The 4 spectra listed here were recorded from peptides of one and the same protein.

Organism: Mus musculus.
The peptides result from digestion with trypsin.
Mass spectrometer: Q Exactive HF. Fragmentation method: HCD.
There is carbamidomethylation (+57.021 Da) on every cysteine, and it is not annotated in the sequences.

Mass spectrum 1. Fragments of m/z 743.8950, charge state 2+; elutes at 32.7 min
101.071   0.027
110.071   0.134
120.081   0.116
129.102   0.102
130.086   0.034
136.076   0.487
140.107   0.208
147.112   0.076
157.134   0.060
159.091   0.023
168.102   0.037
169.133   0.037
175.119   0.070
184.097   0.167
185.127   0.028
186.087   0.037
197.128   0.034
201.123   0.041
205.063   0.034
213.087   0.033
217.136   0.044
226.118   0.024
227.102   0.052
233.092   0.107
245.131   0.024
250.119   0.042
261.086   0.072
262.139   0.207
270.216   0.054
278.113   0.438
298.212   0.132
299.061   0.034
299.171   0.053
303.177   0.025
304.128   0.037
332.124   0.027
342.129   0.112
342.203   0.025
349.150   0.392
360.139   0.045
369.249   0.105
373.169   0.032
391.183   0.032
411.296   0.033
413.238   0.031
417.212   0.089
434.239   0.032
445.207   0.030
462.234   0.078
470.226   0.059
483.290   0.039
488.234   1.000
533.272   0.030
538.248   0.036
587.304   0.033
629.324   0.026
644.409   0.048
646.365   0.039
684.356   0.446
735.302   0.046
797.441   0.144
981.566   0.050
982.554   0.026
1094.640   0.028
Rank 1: YNALK[Succinyl]IPVPEDK
Match confidence: 0.99
Alternatives: nothing close
Peak assignments: 129.10 (y1-H2O) | 130.09 (y1-NH3) | 136.08 (Imm-Y) | 147.11 (y1) | 157.13 (internal AL-CO) | 169.13 (internal PV-CO) | 185.13 (internal AL) | 186.09 (internal NA) | 197.13 (internal PV) | 227.10 (internal PE) | 250.12 (a2) | 261.09 (b2-NH3) | 262.14 (y2) | 278.11 (b2) | 299.17 (internal NAL) | 332.12 (b3-NH3) | 342.13 (internal PED) | 342.20 (internal LK[Succinyl]) | 349.15 (b3) | 373.17 (y3-H2O) | 391.18 (y3) | 413.24 (internal ALK[Succinyl]) | 434.24 (a4) | 445.21 (b4-NH3) | 462.23 (b4) | 470.23 (y4-H2O) | 488.23 (y4) | 538.25 (internal PVPED) | 587.30 (y5) | 684.36 (y6) | 797.44 (y7)

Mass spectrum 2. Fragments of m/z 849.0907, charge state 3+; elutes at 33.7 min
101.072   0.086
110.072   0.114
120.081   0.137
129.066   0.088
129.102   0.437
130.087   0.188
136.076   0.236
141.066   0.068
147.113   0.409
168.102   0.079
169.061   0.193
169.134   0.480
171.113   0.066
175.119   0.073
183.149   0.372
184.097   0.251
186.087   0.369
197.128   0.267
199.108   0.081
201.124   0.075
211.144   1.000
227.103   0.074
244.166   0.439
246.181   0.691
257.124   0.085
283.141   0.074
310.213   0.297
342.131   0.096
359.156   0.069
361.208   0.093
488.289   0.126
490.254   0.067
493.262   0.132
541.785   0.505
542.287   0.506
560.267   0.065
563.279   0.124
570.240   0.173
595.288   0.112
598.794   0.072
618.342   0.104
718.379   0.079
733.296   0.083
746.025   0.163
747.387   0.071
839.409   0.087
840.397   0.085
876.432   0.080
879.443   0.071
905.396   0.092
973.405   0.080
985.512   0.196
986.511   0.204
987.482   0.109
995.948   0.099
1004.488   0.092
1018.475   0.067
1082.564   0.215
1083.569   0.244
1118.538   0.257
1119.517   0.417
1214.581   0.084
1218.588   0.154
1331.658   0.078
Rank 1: IPVPEDK[Succinyl]YTALVDQEEKEDVK
Match confidence: 0.99
Alternatives: nothing close
Peak assignments: 101.07 (Imm-Q) | 129.10 (y1-H2O) | 130.09 (y1-NH3) | 136.08 (Imm-Y) | 147.11 (y1) | 169.13 (internal PV-CO) | 183.15 (a2) | 197.13 (internal PV) | 199.11 (internal PE-CO) | 211.14 (b2) | 227.10 (internal PE) | 246.18 (y2) | 310.21 (b3) | 342.13 (internal PED) | 361.21 (y3) | 490.25 (y4) | 560.27 (y9^2+) | 563.28 (b9-H2O^2+) | 570.24 (internal PEDK[Succinyl]) | 598.79 (b10-H2O^2+) | 618.34 (y5) | 746.03 (y18^3+) | 747.39 (y6) | 876.43 (y7) | 879.44 (b7) | 1004.49 (y8) | 1118.54 (y18^2+) | 1119.52 (y9) | 1218.59 (y10) | 1331.66 (y11)

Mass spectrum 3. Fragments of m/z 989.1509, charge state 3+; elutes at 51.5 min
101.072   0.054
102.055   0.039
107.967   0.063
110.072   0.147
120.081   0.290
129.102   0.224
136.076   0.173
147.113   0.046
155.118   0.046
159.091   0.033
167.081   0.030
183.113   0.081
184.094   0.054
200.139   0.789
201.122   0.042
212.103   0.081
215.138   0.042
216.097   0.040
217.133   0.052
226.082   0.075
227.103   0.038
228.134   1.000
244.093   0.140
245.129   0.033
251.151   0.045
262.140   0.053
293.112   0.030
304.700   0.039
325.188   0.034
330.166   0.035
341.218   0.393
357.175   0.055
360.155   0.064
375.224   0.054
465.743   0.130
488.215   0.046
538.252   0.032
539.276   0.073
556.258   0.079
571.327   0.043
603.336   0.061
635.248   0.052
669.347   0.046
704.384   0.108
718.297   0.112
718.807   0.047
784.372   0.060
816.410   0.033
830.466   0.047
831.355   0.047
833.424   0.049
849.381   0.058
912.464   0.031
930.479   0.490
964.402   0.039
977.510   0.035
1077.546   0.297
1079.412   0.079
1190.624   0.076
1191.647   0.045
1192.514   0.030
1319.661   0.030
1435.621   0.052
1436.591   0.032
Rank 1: NIIPFDQM[Oxidation]TIDDLNEIFPETK[Succinyl]LDK
Match confidence: 0.99
Alternatives: nothing close
Peak assignments: 101.07 (Imm-Q) | 102.06 (Imm-E) | 120.08 (Imm-F) | 129.10 (y1-H2O) | 147.11 (y1) | 200.14 (a2) | 215.14 (internal TI) | 216.10 (internal DQ-CO) | 217.13 (internal PF-CO) | 227.10 (internal PE) | 228.13 (b2) | 244.09 (internal DQ) | 245.13 (internal PF) | 262.14 (y2) | 330.17 (internal TK[Succinyl]) | 341.22 (b3) | 357.18 (internal LNE) | 360.16 (internal PFD) | 375.22 (y3) | 465.74 (y7^2+) | 488.22 (internal PFDQ) | 539.28 (y8^2+) | 556.26 (internal PETK[Succinyl]) | 603.34 (y4) | 635.25 (internal PFDQM[Oxidation]) | 669.35 (internal PETK[Succinyl]L) | 704.38 (y5) | 784.37 (internal PETK[Succinyl]LD) | 833.42 (y6) | 912.46 (y7-H2O) | 930.48 (y7) | 1077.55 (y8) | 1190.62 (y9) | 1319.66 (y10)

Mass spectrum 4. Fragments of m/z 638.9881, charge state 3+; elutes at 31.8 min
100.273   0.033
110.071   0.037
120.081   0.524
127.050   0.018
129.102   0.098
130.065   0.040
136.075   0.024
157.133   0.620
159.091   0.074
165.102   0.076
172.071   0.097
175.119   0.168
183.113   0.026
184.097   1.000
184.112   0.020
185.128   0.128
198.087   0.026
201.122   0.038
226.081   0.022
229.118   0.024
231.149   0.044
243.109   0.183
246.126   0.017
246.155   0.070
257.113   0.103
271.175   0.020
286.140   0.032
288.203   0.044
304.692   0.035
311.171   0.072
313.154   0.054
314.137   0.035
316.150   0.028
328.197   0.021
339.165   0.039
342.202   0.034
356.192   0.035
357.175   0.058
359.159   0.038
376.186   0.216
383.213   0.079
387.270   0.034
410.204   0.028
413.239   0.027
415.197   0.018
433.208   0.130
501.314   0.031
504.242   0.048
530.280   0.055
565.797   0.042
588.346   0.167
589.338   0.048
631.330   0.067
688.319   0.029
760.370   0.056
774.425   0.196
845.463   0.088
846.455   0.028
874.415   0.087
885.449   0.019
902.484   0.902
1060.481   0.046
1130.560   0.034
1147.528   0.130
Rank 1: AIGNALK[Succinyl]SWNETFHAR
Match confidence: 0.99
Alternatives: nothing close
Peak assignments: 110.07 (Imm-H) | 120.08 (Imm-F) | 157.13 (a2) | 159.09 (Imm-W) | 175.12 (y1) | 185.13 (b2) | 243.11 (internal GNA) | 246.16 (y2) | 328.20 (a4) | 339.17 (b4-NH3) | 356.19 (b4) | 383.21 (y3) | 410.20 (b5-NH3) | 413.24 (internal ALK[Succinyl]) | 530.28 (y4) | 631.33 (y5) | 688.32 (y10^2+) | 760.37 (y6) | 874.42 (y7) | 1060.48 (y8) | 1147.53 (y9)

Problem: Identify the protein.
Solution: ATP synthase peripheral stalk subunit d, mitochondrial (Atp5pd, Q9DCX2).

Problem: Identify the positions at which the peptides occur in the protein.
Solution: AIGNALKSWNETFHAR (26-41), YNALKIPVPEDK (74-85), IPVPEDKYTALVDQEEKEDVK (79-99), NIIPFDQMTIDDLNEIFPETKLDK (124-147).

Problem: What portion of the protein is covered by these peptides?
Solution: Out of 161 residues, 66; that is 41%.